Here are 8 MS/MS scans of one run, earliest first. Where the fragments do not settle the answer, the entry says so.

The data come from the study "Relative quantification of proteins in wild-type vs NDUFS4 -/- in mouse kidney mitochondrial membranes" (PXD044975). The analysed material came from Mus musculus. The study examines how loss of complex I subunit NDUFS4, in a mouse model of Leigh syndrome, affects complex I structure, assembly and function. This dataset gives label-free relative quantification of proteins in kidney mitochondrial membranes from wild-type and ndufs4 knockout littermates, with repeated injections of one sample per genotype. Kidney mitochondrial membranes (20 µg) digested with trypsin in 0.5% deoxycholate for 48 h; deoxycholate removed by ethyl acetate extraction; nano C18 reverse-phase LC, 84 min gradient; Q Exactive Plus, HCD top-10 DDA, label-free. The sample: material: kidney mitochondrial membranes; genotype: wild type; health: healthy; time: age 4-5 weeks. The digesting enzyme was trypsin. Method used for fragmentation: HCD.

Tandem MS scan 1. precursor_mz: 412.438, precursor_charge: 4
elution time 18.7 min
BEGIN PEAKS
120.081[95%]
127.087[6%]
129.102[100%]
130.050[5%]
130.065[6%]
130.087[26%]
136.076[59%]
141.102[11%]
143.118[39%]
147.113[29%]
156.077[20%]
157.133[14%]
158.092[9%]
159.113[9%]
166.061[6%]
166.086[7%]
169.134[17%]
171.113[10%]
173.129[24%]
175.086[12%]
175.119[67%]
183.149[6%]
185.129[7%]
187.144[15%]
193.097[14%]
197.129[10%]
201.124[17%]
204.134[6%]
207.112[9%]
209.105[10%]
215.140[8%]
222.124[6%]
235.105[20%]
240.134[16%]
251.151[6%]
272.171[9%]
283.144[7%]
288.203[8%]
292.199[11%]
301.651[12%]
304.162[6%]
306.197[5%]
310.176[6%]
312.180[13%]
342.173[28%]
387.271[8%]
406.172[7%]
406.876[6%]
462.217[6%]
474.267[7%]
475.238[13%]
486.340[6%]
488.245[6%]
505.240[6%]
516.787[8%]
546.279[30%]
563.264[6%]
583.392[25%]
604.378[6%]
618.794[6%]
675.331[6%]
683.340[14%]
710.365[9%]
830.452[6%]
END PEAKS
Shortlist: {"DFREDDSVHAYHR": 0.99}
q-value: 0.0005
Peak labels:
BEGIN PEAKS
120.081[95%] "imm(F)"
127.087[6%] "?"
129.102[100%] "?"
130.050[5%] "?"
130.065[6%] "?"
130.087[26%] "?"
136.076[59%] "imm(Y)"
141.102[11%] "?"
143.118[39%] "?"
147.113[29%] "?"
156.077[20%] "?"
157.133[14%] "?"
158.092[9%] "y1-NH3"
159.113[9%] "?"
166.061[6%] "?"
166.086[7%] "?"
169.134[17%] "?"
171.113[10%] "?"
173.129[24%] "?"
175.086[12%] "?"
175.119[67%] "y1"
183.149[6%] "?"
185.129[7%] "?"
187.144[15%] "?"
193.097[14%] "?"
197.129[10%] "?"
201.124[17%] "?"
204.134[6%] "?"
207.112[9%] "?"
209.105[10%] "?"
215.140[8%] "?"
222.124[6%] "?"
235.105[20%] "a2"
240.134[16%] "?"
251.151[6%] "?"
272.171[9%] "?"
283.144[7%] "?"
288.203[8%] "?"
292.199[11%] "?"
301.651[12%] "?"
304.162[6%] "?"
306.197[5%] "?"
310.176[6%] "?"
312.180[13%] "y2"
342.173[28%] "y5 2+"
387.271[8%] "?"
406.172[7%] "?"
406.876[6%] "?"
462.217[6%] "y11 3+"
474.267[7%] "?"
475.238[13%] "y3"
486.340[6%] "?"
488.245[6%] "?"
505.240[6%] "?"
516.787[8%] "?"
546.279[30%] "y4"
563.264[6%] "?"
583.392[25%] "?"
604.378[6%] "?"
618.794[6%] "?"
675.331[6%] "?"
683.340[14%] "y5"
710.365[9%] "?"
830.452[6%] "?"
END PEAKS

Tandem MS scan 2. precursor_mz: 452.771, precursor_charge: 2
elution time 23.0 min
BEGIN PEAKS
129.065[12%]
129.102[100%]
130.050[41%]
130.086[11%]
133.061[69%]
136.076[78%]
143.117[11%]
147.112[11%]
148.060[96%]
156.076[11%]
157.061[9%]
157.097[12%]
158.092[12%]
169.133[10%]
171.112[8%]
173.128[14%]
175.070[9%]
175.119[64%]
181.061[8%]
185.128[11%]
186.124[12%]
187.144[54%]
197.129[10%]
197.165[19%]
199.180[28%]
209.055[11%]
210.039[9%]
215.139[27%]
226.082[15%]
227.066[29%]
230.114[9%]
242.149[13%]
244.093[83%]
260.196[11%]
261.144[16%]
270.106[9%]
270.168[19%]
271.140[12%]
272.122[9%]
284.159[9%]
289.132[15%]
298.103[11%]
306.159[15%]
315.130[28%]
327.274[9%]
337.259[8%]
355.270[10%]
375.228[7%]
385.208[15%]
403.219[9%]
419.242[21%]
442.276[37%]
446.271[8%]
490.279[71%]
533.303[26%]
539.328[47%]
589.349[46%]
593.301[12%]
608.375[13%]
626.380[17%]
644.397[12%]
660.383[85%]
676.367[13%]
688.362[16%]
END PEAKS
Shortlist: not identified

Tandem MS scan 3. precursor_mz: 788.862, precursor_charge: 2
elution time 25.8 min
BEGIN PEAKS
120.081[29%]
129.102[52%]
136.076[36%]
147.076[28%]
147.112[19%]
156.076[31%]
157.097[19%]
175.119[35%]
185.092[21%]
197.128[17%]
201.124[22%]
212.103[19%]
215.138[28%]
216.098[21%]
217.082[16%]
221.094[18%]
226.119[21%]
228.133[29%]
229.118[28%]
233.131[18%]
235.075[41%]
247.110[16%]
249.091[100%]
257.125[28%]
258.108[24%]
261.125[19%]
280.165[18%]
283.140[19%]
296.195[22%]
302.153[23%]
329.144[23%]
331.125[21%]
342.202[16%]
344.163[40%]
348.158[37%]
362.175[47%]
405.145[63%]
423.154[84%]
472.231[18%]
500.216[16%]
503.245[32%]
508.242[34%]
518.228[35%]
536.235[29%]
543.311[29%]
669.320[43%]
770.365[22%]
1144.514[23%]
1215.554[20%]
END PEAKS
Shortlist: {"M[+15.9949]TIAGTTDTPTDVTH": 0.99}
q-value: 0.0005
Peak labels:
BEGIN PEAKS
120.081[29%] "?"
129.102[52%] "?"
136.076[36%] "?"
147.076[28%] "?"
147.112[19%] "?"
156.076[31%] "y1"
157.097[19%] "?"
175.119[35%] "?"
185.092[21%] "b2-CH4SO"
197.128[17%] "?"
201.124[22%] "?"
212.103[19%] "?"
215.138[28%] "?"
216.098[21%] "?"
217.082[16%] "?"
221.094[18%] "a2"
226.119[21%] "?"
228.133[29%] "?"
229.118[28%] "?"
233.131[18%] "?"
235.075[41%] "?"
247.110[16%] "?"
249.091[100%] "b2"
257.125[28%] "y2"
258.108[24%] "?"
261.125[19%] "?"
280.165[18%] "?"
283.140[19%] "?"
296.195[22%] "?"
302.153[23%] "?"
329.144[23%] "?"
331.125[21%] "?"
342.202[16%] "?"
344.163[40%] "b3-H2O"
348.158[37%] "?"
362.175[47%] "b3"
405.145[63%] "?"
423.154[84%] "?"
472.231[18%] "?"
500.216[16%] "?"
503.245[32%] "?"
508.242[34%] "?"
518.228[35%] "?"
536.235[29%] "?"
543.311[29%] "?"
669.320[43%] "y6"
770.365[22%] "y7"
1144.514[23%] "y11"
1215.554[20%] "y12"
END PEAKS

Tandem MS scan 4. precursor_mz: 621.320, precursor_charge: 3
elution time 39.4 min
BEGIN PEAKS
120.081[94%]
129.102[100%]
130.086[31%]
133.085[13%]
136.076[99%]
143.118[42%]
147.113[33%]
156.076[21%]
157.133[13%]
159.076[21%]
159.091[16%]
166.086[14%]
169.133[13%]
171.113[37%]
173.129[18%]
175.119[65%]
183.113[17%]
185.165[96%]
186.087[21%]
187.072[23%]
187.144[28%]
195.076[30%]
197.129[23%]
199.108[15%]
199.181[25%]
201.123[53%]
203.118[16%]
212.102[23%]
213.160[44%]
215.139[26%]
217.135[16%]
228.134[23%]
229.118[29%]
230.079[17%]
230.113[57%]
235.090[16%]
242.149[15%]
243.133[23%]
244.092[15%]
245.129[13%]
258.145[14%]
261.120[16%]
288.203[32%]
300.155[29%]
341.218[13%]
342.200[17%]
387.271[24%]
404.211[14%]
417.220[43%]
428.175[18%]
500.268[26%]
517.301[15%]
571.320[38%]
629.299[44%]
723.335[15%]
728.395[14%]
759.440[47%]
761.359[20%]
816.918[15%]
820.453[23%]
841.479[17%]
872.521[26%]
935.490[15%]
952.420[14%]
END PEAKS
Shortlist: {"TQFGDKIHN[+0.9840]FGVIQEK": 0.80, "something else": 0.20}
Peak labels:
BEGIN PEAKS
120.081[94%] "imm(F)"
129.102[100%] "y1-H2O"
130.086[31%] "y1-NH3"
133.085[13%] "?"
136.076[99%] "?"
143.118[42%] "?"
147.113[33%] "y1"
156.076[21%] "?"
157.133[13%] "?"
159.076[21%] "?"
159.091[16%] "?"
166.086[14%] "?"
169.133[13%] "?"
171.113[37%] "?"
173.129[18%] "?"
175.119[65%] "?"
183.113[17%] "?"
185.165[96%] "?"
186.087[21%] "?"
187.072[23%] "?"
187.144[28%] "?"
195.076[30%] "?"
197.129[23%] "?"
199.108[15%] "?"
199.181[25%] "?"
201.123[53%] "?"
203.118[16%] "?"
212.102[23%] "b2-H2O"
213.160[44%] "?"
215.139[26%] "?"
217.135[16%] "?"
228.134[23%] "?"
229.118[29%] "?"
230.079[17%] "?"
230.113[57%] "b2"
235.090[16%] "?"
242.149[15%] "?"
243.133[23%] "?"
244.092[15%] "?"
245.129[13%] "?"
258.145[14%] "y2-H2O"
261.120[16%] "?"
288.203[32%] "?"
300.155[29%] "?"
341.218[13%] "?"
342.200[17%] "?"
387.271[24%] "?"
404.211[14%] "y3"
417.220[43%] "?"
428.175[18%] "?"
500.268[26%] "y4-NH3"
517.301[15%] "y4"
571.320[38%] "?"
629.299[44%] "?"
723.335[15%] "?"
728.395[14%] "?"
759.440[47%] "?"
761.359[20%] "?"
816.918[15%] "y14 2+"
820.453[23%] "y7"
841.479[17%] "?"
872.521[26%] "?"
935.490[15%] "y8"
952.420[14%] "?"
END PEAKS

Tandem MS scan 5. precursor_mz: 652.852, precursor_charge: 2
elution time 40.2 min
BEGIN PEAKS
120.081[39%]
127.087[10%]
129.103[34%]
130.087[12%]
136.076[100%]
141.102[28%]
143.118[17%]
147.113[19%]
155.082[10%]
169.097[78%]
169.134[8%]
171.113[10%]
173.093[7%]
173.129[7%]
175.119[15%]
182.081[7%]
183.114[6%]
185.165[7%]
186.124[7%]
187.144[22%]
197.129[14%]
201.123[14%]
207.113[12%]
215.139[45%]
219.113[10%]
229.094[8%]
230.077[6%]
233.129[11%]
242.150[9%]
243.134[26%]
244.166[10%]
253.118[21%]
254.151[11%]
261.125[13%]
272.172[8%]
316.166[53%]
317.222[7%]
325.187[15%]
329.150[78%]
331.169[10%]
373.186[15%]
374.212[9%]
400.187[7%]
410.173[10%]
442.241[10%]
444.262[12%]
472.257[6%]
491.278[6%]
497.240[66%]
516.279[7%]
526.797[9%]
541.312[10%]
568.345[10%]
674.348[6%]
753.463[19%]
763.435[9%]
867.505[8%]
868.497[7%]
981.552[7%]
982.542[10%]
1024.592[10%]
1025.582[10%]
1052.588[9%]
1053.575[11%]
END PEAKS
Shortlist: {"GRLDVLVNNAYA": 0.75, "something else": 0.25}
Peak labels:
BEGIN PEAKS
120.081[39%] "?"
127.087[10%] "?"
129.103[34%] "?"
130.087[12%] "?"
136.076[100%] "imm(Y)"
141.102[28%] "?"
143.118[17%] "?"
147.113[19%] "?"
155.082[10%] "?"
169.097[78%] "?"
169.134[8%] "?"
171.113[10%] "?"
173.093[7%] "?"
173.129[7%] "?"
175.119[15%] "?"
182.081[7%] "?"
183.114[6%] "?"
185.165[7%] "?"
186.124[7%] "?"
187.144[22%] "?"
197.129[14%] "?"
201.123[14%] "?"
207.113[12%] "?"
215.139[45%] "?"
219.113[10%] "?"
229.094[8%] "?"
230.077[6%] "?"
233.129[11%] "?"
242.150[9%] "?"
243.134[26%] "?"
244.166[10%] "?"
253.118[21%] "y2"
254.151[11%] "?"
261.125[13%] "?"
272.172[8%] "?"
316.166[53%] "?"
317.222[7%] "?"
325.187[15%] "?"
329.150[78%] "?"
331.169[10%] "?"
373.186[15%] "?"
374.212[9%] "?"
400.187[7%] "?"
410.173[10%] "?"
442.241[10%] "b4"
444.262[12%] "?"
472.257[6%] "?"
491.278[6%] "b9 2+"
497.240[66%] "?"
516.279[7%] "?"
526.797[9%] "b10 2+"
541.312[10%] "b5"
568.345[10%] "?"
674.348[6%] "?"
753.463[19%] "b7"
763.435[9%] "?"
867.505[8%] "b8"
868.497[7%] "?"
981.552[7%] "b9"
982.542[10%] "?"
1024.592[10%] "a10"
1025.582[10%] "?"
1052.588[9%] "b10"
1053.575[11%] "?"
END PEAKS

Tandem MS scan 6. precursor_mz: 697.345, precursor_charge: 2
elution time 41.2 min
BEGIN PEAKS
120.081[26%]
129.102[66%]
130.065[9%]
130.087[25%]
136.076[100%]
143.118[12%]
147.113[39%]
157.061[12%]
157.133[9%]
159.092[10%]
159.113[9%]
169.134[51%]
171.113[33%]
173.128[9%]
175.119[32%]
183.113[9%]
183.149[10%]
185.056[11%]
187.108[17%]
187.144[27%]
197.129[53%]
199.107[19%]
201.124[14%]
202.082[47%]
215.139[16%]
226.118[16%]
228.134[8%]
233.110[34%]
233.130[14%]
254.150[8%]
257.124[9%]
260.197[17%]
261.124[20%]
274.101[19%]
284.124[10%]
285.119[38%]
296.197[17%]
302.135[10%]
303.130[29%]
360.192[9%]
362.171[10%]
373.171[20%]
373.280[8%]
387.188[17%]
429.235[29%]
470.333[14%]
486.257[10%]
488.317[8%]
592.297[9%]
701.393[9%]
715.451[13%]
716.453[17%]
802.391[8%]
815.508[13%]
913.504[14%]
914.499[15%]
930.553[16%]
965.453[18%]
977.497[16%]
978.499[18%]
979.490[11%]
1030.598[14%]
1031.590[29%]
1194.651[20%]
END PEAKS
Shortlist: {"VSDAISTQYPVVD": 0.99}
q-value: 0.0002
Peak labels:
BEGIN PEAKS
120.081[26%] "?"
129.102[66%] "?"
130.065[9%] "?"
130.087[25%] "?"
136.076[100%] "imm(Y)"
143.118[12%] "?"
147.113[39%] "?"
157.061[12%] "?"
157.133[9%] "?"
159.092[10%] "?"
159.113[9%] "a2"
169.134[51%] "?"
171.113[33%] "?"
173.128[9%] "?"
175.119[32%] "?"
183.113[9%] "?"
183.149[10%] "?"
185.056[11%] "?"
187.108[17%] "b2"
187.144[27%] "?"
197.129[53%] "?"
199.107[19%] "?"
201.124[14%] "?"
202.082[47%] "?"
215.139[16%] "?"
226.118[16%] "?"
228.134[8%] "?"
233.110[34%] "y2"
233.130[14%] "?"
254.150[8%] "?"
257.124[9%] "?"
260.197[17%] "?"
261.124[20%] "?"
274.101[19%] "int. SDA"
284.124[10%] "b3-H2O"
285.119[38%] "?"
296.197[17%] "int. PVV"
302.135[10%] "b3"
303.130[29%] "?"
360.192[9%] "int. YPV"
362.171[10%] "?"
373.171[20%] "b4"
373.280[8%] "?"
387.188[17%] "int. SDAI"
429.235[29%] "y4"
470.333[14%] "?"
486.257[10%] "b5"
488.317[8%] "?"
592.297[9%] "y5"
701.393[9%] "?"
715.451[13%] "?"
716.453[17%] "?"
802.391[8%] "b8"
815.508[13%] "?"
913.504[14%] "?"
914.499[15%] "?"
930.553[16%] "?"
965.453[18%] "b9"
977.497[16%] "?"
978.499[18%] "?"
979.490[11%] "?"
1030.598[14%] "?"
1031.590[29%] "?"
1194.651[20%] "?"
END PEAKS

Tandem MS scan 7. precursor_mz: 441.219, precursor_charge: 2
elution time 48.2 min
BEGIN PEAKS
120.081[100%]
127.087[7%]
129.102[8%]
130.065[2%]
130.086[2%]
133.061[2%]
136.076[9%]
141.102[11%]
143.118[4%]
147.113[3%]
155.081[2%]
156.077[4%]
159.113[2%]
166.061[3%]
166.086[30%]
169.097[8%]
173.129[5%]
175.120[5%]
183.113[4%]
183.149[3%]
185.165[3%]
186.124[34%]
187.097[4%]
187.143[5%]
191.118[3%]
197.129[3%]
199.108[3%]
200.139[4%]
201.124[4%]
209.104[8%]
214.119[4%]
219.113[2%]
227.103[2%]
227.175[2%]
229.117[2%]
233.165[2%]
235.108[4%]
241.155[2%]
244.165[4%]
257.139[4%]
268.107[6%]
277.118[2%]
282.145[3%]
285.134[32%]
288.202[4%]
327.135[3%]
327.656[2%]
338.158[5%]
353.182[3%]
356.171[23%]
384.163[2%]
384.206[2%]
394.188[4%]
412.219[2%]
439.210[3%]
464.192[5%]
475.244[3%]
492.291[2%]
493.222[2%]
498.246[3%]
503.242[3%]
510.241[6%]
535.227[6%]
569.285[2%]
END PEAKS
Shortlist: {"NVFHAFF": 0.35, "something else": 0.65}
Peak labels:
BEGIN PEAKS
120.081[100%] "imm(F)"
127.087[7%] "?"
129.102[8%] "?"
130.065[2%] "?"
130.086[2%] "?"
133.061[2%] "?"
136.076[9%] "?"
141.102[11%] "?"
143.118[4%] "?"
147.113[3%] "?"
155.081[2%] "?"
156.077[4%] "?"
159.113[2%] "?"
166.061[3%] "?"
166.086[30%] "y1"
169.097[8%] "?"
173.129[5%] "?"
175.120[5%] "?"
183.113[4%] "?"
183.149[3%] "?"
185.165[3%] "?"
186.124[34%] "a2"
187.097[4%] "?"
187.143[5%] "?"
191.118[3%] "?"
197.129[3%] "?"
199.108[3%] "?"
200.139[4%] "?"
201.124[4%] "?"
209.104[8%] "?"
214.119[4%] "b2"
219.113[2%] "?"
227.103[2%] "?"
227.175[2%] "?"
229.117[2%] "?"
233.165[2%] "?"
235.108[4%] "?"
241.155[2%] "?"
244.165[4%] "?"
257.139[4%] "?"
268.107[6%] "?"
277.118[2%] "?"
282.145[3%] "?"
285.134[32%] "?"
288.202[4%] "?"
327.135[3%] "?"
327.656[2%] "?"
338.158[5%] "?"
353.182[3%] "?"
356.171[23%] "int. FHA"
384.163[2%] "?"
384.206[2%] "int. VFH"
394.188[4%] "?"
412.219[2%] "?"
439.210[3%] "?"
464.192[5%] "?"
475.244[3%] "?"
492.291[2%] "?"
493.222[2%] "?"
498.246[3%] "b4"
503.242[3%] "y4-H2O"
510.241[6%] "?"
535.227[6%] "?"
569.285[2%] "b5"
END PEAKS

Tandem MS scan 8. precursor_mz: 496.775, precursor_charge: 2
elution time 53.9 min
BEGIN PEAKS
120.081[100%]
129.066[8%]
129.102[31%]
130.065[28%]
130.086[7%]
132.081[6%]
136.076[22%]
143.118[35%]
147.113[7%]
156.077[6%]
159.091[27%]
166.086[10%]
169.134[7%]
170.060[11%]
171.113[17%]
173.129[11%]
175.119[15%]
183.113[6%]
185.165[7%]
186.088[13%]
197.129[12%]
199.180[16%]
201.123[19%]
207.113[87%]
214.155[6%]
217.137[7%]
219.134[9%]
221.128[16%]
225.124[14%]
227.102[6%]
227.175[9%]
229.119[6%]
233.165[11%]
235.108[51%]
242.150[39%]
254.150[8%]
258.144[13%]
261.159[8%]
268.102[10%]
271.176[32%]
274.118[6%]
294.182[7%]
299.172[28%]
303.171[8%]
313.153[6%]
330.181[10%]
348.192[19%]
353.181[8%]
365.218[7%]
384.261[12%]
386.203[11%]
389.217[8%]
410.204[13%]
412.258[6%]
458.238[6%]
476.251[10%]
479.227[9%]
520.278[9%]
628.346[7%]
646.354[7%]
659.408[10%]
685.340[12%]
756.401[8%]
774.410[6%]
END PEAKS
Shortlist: {"INALSFQSL": 0.50, "something else": 0.50}
Peak labels:
BEGIN PEAKS
120.081[100%] "imm(F)"
129.066[8%] "?"
129.102[31%] "?"
130.065[28%] "?"
130.086[7%] "?"
132.081[6%] "?"
136.076[22%] "?"
143.118[35%] "?"
147.113[7%] "?"
156.077[6%] "?"
159.091[27%] "?"
166.086[10%] "?"
169.134[7%] "?"
170.060[11%] "?"
171.113[17%] "?"
173.129[11%] "?"
175.119[15%] "?"
183.113[6%] "?"
185.165[7%] "?"
186.088[13%] "?"
197.129[12%] "?"
199.180[16%] "?"
201.123[19%] "y2-H2O"
207.113[87%] "?"
214.155[6%] "?"
217.137[7%] "?"
219.134[9%] "y2"
221.128[16%] "?"
225.124[14%] "?"
227.102[6%] "?"
227.175[9%] "?"
229.119[6%] "?"
233.165[11%] "?"
235.108[51%] "?"
242.150[39%] "?"
254.150[8%] "?"
258.144[13%] "?"
261.159[8%] "?"
268.102[10%] "?"
271.176[32%] "a3"
274.118[6%] "?"
294.182[7%] "?"
299.172[28%] "b3"
303.171[8%] "?"
313.153[6%] "?"
330.181[10%] "int. LSF-H2O"
348.192[19%] "int. LSF"
353.181[8%] "?"
365.218[7%] "?"
384.261[12%] "a4"
386.203[11%] "int. NALS"
389.217[8%] "?"
410.204[13%] "?"
412.258[6%] "b4"
458.238[6%] "?"
476.251[10%] "y4-H2O"
479.227[9%] "?"
520.278[9%] "?"
628.346[7%] "b6-H2O"
646.354[7%] "b6"
659.408[10%] "?"
685.340[12%] "?"
756.401[8%] "b7-H2O"
774.410[6%] "b7"
END PEAKS